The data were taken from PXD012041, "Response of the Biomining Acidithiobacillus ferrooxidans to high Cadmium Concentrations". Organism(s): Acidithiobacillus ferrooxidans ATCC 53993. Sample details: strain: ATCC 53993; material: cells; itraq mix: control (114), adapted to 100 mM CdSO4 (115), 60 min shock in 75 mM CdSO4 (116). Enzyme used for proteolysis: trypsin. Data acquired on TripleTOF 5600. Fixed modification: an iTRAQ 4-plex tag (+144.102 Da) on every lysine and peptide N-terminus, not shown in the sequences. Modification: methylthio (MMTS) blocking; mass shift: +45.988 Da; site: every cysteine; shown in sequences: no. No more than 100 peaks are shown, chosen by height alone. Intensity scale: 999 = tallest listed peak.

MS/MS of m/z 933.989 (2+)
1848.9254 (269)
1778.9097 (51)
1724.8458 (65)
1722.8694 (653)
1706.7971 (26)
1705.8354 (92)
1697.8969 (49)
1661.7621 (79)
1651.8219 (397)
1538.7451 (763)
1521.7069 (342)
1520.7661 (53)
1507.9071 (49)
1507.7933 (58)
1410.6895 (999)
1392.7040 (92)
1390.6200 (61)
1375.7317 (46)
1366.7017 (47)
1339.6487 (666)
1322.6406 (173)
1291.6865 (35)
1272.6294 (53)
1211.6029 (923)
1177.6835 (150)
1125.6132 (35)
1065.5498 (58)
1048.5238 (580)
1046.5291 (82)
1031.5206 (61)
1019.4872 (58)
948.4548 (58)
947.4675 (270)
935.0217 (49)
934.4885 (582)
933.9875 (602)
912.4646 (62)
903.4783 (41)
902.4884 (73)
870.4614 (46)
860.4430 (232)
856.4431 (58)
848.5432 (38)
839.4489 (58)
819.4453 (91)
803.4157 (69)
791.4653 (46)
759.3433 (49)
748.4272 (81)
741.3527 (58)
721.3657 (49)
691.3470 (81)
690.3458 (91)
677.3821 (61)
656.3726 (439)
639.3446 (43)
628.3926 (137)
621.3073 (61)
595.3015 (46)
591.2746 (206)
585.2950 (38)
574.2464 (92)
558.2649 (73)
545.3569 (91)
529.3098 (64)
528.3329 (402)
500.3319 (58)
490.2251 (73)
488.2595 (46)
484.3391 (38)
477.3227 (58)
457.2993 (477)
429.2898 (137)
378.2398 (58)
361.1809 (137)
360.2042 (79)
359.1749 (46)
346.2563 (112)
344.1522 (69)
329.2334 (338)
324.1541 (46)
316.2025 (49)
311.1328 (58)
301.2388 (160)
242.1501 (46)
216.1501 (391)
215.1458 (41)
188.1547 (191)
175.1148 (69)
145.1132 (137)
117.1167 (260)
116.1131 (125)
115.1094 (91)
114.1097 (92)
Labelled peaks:
361.1809 y(3) +GER
490.2251 y(4) +E
591.2746 y(5) +T
690.3458 y(6) +V
803.4157 y(7) +L
860.4430 y(8) +G
947.4675 y(9) +S
1048.5238 y(10) +T
1211.6029 y(11) +Y
1339.6487 y(12) +Q
1410.6895 y(13) +A
1538.7451 y(14) +Q
1651.8219 y(15) +I
216.1501 b(1) +A
329.2334 b(2) +I
528.3329 b(4) +QA
656.3726 b(5) +Q
819.4453 b(6) +Y
344.1522 y(3)-NH3
574.2464 y(5)-NH3
1031.5206 y(10)-NH3
1322.6406 y(12)-NH3
1521.7069 y(14)-NH3
902.4884 b(7)-H2O
903.4783 b(7)-NH3
1046.5291 b(9)-H2O
188.1547 a(1)
301.2388 a(2)
429.2898 a(3)
500.3319 a(4)
628.3926 a(5)
933.9875 prec++
242.1501 int IQ
114.1097 reporter ion
115.1094 reporter ion
116.1131 reporter ion
117.1167 reporter ion
691.3470 y(6) isotope
934.4885 prec++ isotope
Proposed peptides:
1. AIQAQYTSGLVTEGER | 99%
Formula: C77[13C]3H131N22[15N]O28
Theoretical neutral mass: 1865.9605 Da
Protein match: DNA-directed RNA polymerase subunit beta' (rpoC, B7J461)
Location: 650-665
Measured neutral mass: 1865.963 Da
Residues whose order the peaks leave open: G14-R16